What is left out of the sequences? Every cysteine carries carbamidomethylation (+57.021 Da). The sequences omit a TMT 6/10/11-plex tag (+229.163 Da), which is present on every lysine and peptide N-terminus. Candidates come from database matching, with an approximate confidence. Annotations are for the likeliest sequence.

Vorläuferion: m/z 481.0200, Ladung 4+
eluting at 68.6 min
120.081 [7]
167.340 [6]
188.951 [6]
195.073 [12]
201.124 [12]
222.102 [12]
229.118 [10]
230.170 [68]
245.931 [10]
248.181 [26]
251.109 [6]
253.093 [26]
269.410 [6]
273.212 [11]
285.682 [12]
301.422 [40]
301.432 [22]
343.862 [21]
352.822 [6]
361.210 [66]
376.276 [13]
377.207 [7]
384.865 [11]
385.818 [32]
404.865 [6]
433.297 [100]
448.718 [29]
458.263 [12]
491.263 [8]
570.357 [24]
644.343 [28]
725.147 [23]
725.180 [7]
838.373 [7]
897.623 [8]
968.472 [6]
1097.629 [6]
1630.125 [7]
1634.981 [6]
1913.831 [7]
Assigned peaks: 376.28 y1 +K | 433.30 y2 +G | 570.36 y3 +H | 285.68 y3++ | 361.21 b1 +M | 458.26 b2 +P | 644.34 b3 +W | 448.72 b5++ +HD | 230.17 whole tag
ID: MPWHDIGSVVHGK (0.99)
Formula: C82[13C]8H139N21[15N]2O21S; Calculated mass: 1920.0446 Da; Precursor mass error: +3.3 ppm; Bonds covered: 7 of 12; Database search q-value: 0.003; Protein: Phospholipase D1 (Pld1, Q9Z280)

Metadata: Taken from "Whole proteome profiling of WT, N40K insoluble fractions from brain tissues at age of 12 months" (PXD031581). The analysed material came from Mus musculus. Insoluble proteome of hippocampus from 12-month-old wild-type and N40K transgenic mice (splicing-related Alzheimer's disease model) was profiled to find protein changes in insoluble fractions. Samples were TMT-multiplexed and fractionated by basic pH reverse-phase chromatography before LC-MS/MS. Experimental condition: run type: fraction series; material: hippocampus; time: 12 months of age; extract: RIPA-insoluble fraction (8 M urea, 2% SDS); tmt mix: wild type and N40K transgenic; fraction: 28. Digestion enzyme: trypsin. How were the spectra acquired? On Q Exactive HF, using HCD.